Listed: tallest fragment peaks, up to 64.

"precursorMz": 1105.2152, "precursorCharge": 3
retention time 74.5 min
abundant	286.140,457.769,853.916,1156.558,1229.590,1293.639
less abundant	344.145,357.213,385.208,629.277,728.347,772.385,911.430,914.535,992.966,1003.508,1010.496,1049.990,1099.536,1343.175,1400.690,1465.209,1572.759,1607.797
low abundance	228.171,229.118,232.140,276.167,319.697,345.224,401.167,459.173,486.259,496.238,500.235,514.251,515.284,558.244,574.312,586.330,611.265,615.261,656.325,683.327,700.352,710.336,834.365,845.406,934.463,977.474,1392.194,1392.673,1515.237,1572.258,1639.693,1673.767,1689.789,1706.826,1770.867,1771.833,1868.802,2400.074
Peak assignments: {"int(VK)": 228.171, "int(LD)": 229.118, "y2": 232.140, "b3": 286.140, "y5²⁺": 319.697, "int(DVE)": 344.145, "y3": 345.224, "a4": 357.213, "b4": 385.208, "y7²⁺": 457.769, "int(DVED)": 459.173, "a5": 486.259, "b5-H2O": 496.238, "b5": 514.251, "y8²⁺": 515.284, "b6-H2O": 611.265, "b6": 629.277, "a7": 700.352, "b7-H2O": 710.336, "b7": 728.347, "y13²⁺": 772.385, "y14-NH3²⁺": 845.406, "y14²⁺": 853.916, "y15²⁺": 911.430, "y7": 914.535, "b16²⁺": 934.463, "y16²⁺": 992.966, "b9": 1003.508, "y17²⁺": 1049.990, "parent-NH3³⁺": 1099.536, "y20²⁺": 1229.590, "y21²⁺": 1293.639, "y22²⁺": 1343.175, "y23²⁺": 1400.690, "y24²⁺": 1465.209, "y26²⁺": 1572.258, "y26²⁺+i": 1572.759, "b14": 1607.797, "y14-NH3": 1689.789, "y14": 1706.826, "b15": 1770.867, "b21": 2400.074}
Candidate sequences:
#1 GLDVEDVKFVINYDYPNSSEDYIHRIGR [0.90]
Mods: none
Formula: C148H221N39O48
Backbone bonds with an ion: 19 of 27
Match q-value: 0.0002
Protein: Probable ATP-dependent RNA helicase DDX5 (Ddx5, Q61656)
Residues: 404-431
Taxon: Mus musculus
Order not fixed by the main ion series: G1-L2, V10-I11, N17-E20, Y22-I23, H24-R25, G27-R28

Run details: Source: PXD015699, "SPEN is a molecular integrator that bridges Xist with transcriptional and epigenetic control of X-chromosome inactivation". Taxon: Mus musculus. The sample: material: nuclear extract; extract: GFP-trap immunoprecipitate. The peptides result from digestion with trypsin. Instrument: Q Exactive HF-X, HCD.